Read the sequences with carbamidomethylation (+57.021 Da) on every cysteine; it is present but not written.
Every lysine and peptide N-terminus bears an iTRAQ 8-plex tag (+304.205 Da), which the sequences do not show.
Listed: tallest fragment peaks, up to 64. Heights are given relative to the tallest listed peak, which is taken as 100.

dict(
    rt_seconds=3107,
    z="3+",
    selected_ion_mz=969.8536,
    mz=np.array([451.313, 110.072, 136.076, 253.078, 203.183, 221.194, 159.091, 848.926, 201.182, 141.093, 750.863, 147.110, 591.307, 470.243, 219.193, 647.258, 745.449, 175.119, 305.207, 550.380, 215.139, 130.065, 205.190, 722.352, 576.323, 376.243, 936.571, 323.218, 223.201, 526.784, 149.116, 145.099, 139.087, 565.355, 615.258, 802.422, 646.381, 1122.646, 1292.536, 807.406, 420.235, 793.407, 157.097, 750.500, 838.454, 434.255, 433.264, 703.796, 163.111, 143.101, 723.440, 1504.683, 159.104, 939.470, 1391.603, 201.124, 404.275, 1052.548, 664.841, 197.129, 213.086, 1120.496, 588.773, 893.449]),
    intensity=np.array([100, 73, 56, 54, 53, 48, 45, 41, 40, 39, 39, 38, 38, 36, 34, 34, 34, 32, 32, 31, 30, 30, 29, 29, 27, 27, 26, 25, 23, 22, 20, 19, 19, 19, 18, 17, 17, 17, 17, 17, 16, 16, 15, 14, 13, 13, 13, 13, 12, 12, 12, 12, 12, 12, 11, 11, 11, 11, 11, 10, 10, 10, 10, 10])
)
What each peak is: 451.313 [y1], 550.380 [y2], 750.500 [y4], 936.571 [y6], 1122.646 [y7], 376.243 [b1], 576.323 [b3], 802.422 [b5], 939.470 [b6], 470.243 [b6++], 1052.548 [b7], 526.784 [b7++], 591.307 [b8++], 664.841 [b9++], 722.352 [b10++], 750.863 [b11++], 807.406 [b12++], 893.449 [b14++], 848.926 [b13-H2O++], 110.072 [immonium H], 159.091 [immonium W]
Sequence: AAEPEHLEFDGLTAWGETVVK (near certain, 99%)
Formula: C118[13C]14H203N31[15N]2O40; Theoretical neutral mass: 2906.5275 Da; Precursor error: +3.9 ppm; Bond coverage: 15 of 20; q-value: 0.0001; Protein's organism: Penaeus vannamei; Precursor neutral mass: 2906.539 Da; Cleavage: one end was not made by the enzyme

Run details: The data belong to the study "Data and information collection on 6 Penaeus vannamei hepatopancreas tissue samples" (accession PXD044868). The biological source of the sample is Penaeus vannamei. Conditions of this sample: material: hepatopancreas; treatment: white spot syndrome virus infection; time: 12 h post infection. enzyme=trypsin. MS instrument: Q Exactive HF.